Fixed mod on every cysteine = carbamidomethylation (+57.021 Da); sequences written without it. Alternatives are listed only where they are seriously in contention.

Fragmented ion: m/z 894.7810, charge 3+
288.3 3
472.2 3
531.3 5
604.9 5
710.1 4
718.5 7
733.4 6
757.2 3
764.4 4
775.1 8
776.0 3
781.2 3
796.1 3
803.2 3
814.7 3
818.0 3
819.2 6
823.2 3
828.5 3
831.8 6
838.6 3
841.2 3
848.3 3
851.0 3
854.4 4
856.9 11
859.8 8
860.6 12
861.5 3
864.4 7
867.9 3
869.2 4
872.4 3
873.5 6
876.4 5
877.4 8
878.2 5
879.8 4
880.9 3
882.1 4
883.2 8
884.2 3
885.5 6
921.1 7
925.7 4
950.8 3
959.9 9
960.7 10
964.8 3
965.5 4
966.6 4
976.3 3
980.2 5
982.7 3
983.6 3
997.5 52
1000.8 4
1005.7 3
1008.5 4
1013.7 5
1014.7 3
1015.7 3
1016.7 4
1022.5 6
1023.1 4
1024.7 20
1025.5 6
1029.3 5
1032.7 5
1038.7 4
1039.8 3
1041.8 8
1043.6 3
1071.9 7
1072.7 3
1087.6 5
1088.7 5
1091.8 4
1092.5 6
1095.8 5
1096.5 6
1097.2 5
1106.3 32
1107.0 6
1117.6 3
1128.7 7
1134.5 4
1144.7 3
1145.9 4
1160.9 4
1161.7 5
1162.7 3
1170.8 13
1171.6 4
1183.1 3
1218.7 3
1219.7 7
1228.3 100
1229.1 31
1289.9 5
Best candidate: NIDEYEEQLIQVFGDKASISDLR
Assignment confidence: 99%
PTMs: none
Formula: C117H184N30O42
Calculated monoisotopic mass: 2681.3184 Da
Mass error: +1.0 ppm
Backbone bonds with an ion: 9 of 22
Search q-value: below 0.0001
Stretches of unproven order: E7-L9, I10-A17, S18-D21, L22-R23
Annotated peaks:
- y21²⁺, 1228.3
- b17²⁺, 997.5
- y19²⁺, 1106.3
- y18²⁺, 1024.7
- y20²⁺, 1170.8
- y22³⁺, 856.9
- y17²⁺, 959.9
- y14²⁺, 775.1
- b6, 764.4
- b9, 1134.5
- y2, 288.3

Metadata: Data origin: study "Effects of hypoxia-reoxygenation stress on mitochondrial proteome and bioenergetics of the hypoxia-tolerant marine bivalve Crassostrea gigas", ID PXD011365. Organism of origin: Magallana gigas. Sample conditions: material: gill mitochondria; extract: phosphoprotein-enriched mitochondrial proteins. Digestion of the proteins employed trypsin. Low-resolution MS/MS; allow 0.5 m/z on fragment masses.